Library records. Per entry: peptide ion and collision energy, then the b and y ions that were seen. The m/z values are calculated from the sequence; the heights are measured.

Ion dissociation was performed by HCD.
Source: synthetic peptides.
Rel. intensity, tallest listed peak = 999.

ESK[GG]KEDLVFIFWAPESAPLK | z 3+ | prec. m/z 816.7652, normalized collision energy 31
* (147.113, 50) y1
* (260.197, 30) y2
* (357.250, 330) y3
* (371.211, 120) y7^2
* (406.729, 10) y8^2
* (428.287, 60) y4
* (472.738, 20) b7^2
* (499.769, 70) y9^2
* (515.319, 90) y5
* (522.272, 50) b8^2
* (573.303, 110) y10^2
* (587.315, 110) b4
* (595.806, 140) b9^2
* (629.845, 50) y11^2
* (644.361, 40) y6
* (652.348, 100) b10^2
* (703.379, 40) y12^2
* (716.357, 30) b5
* (725.882, 40) b11^2
* (741.414, 999) y7
* (812.451, 579) y8
* (818.922, 30) b12^2
* (831.384, 30) b6
* (854.441, 40) b13^2
* (944.468, 90) b7
* (998.531, 490) y9
* (1043.537, 160) b8
* (1145.599, 320) y10
* (1190.605, 130) b9
* (1258.683, 60) y11
* (1303.689, 70) b10
* (1405.751, 30) y12
* (1450.758, 40) b11

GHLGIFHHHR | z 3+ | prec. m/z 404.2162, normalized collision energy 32
* (156.593, 10) y2^2
* (175.119, 529) y1
* (195.088, 999) b2
* (225.122, 230) y3^2
* (293.651, 270) y4^2
* (308.172, 140) b3
* (312.178, 509) y2
* (313.176, 80) b6^2
* (365.193, 130) b4
* (367.186, 180) y5^2
* (423.728, 50) y6^2
* (449.237, 829) y3
* (450.235, 180) b8^2
* (452.238, 240) y7^2
* (478.277, 90) b5
* (508.780, 160) y8^2
* (586.296, 370) y4
* (625.346, 60) b6
* (733.364, 220) y5
* (762.405, 30) b7
* (846.448, 20) y6
* (903.470, 40) y7

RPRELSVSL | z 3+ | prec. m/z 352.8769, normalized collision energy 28
* (132.102, 539) y1
* (205.635, 20) b3^2
* (219.134, 250) y2
* (254.161, 20) b2
* (270.156, 110) b4^2
* (326.698, 80) b5^2
* (370.214, 999) b6^2
* (419.748, 609) b7^2
* (463.264, 789) b8^2
* (652.389, 20) b5
* (739.421, 60) b6
* (838.489, 50) b7

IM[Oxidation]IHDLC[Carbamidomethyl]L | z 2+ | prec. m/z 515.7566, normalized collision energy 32
* (132.102, 300) y1
* (256.138, 30) b4^2
* (261.127, 170) b2
* (292.133, 460) y2
* (313.652, 320) b5^2
* (370.194, 130) b6^2
* (374.211, 60) b3
* (405.217, 40) y3
* (450.209, 50) b7^2
* (511.270, 120) b4
* (626.297, 999) b5
* (657.302, 110) y5
* (739.381, 659) b6
* (770.387, 110) y6
* (899.411, 210) b7
* (917.422, 160) y7

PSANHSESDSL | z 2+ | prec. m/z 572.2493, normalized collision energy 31
* (110.071, 70) immonium H
* (132.102, 490) y1
* (185.092, 130) b2
* (219.134, 559) y2
* (297.635, 120) b6^2
* (362.156, 190) b7^2
* (405.672, 160) b8^2
* (463.186, 999) b9^2
* (506.702, 340) b10^2
* (507.231, 230) b5
* (594.263, 150) b6
* (723.306, 280) b7
* (774.326, 130) y7
* (810.338, 240) b8
* (925.365, 759) b9
* (959.406, 150) y9
* (1012.397, 340) b10
* (1046.438, 370) y10

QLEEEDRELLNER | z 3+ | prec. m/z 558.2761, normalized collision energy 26
* (175.119, 40) y1
* (242.150, 70) b2
* (266.148, 40) y4^2
* (304.162, 30) y2
* (322.690, 20) y5^2
* (371.193, 20) b3
* (418.204, 220) y3
* (465.262, 120) y7^2
* (522.775, 360) y8^2
* (531.289, 290) y4
* (587.297, 500) y9^2
* (644.373, 60) y5
* (651.818, 789) y10^2
* (716.339, 999) y11^2
* (772.881, 160) y12^2

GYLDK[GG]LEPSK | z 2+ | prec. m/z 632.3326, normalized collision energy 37
* (147.113, 160) y1
* (221.092, 280) b2
* (234.145, 280) y2
* (331.198, 999) y3
* (334.176, 40) b3
* (408.235, 20) y6^2
* (449.203, 20) b4
* (460.240, 150) y4
* (465.748, 20) y7^2
* (522.290, 20) y8^2
* (573.324, 180) y5
* (691.341, 20) b5
* (804.425, 10) b6
* (815.462, 140) y6
* (930.489, 300) y7
* (933.468, 10) b7
* (1043.573, 150) y8

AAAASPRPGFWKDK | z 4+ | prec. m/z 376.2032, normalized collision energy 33
* (143.081, 999) b2
* (147.113, 380) y1
* (214.119, 60) b3
* (262.140, 679) y2
* (377.542, 80) y9^3
* (390.235, 180) y3
* (406.552, 30) y10^3
* (439.232, 20) y7^2
* (517.283, 50) y8^2
* (565.809, 719) y9^2
* (576.314, 120) y4
* (609.325, 569) y10^2
* (644.844, 470) y11^2
* (680.362, 100) y12^2
* (723.382, 20) y5
* (780.404, 20) y6
* (877.457, 150) y7
* (1130.611, 30) y9

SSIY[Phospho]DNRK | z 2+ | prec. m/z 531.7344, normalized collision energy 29
* (147.113, 180) y1
* (175.071, 190) b2
* (288.155, 20) b3
* (303.214, 60) y2
* (388.160, 220) y5^2
* (417.257, 220) y3
* (444.702, 999) y6^2
* (488.218, 529) y7^2
* (646.212, 20) b5
* (775.313, 949) y5
* (888.398, 310) y6
* (916.356, 40) b7